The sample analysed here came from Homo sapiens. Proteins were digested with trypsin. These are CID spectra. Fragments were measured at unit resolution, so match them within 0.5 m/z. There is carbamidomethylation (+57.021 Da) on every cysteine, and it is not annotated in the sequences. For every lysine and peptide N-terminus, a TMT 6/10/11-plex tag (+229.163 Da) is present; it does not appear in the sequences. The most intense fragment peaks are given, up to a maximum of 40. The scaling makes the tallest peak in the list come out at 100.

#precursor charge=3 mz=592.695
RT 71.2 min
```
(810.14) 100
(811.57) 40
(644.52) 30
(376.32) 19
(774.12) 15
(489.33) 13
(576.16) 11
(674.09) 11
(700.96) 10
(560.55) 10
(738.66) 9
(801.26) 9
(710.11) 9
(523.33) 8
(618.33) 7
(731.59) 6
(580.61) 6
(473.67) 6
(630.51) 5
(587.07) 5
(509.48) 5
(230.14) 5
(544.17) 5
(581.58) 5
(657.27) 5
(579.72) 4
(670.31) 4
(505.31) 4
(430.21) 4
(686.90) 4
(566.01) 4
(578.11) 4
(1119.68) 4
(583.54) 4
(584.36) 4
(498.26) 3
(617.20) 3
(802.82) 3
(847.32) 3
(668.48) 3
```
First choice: no reliable match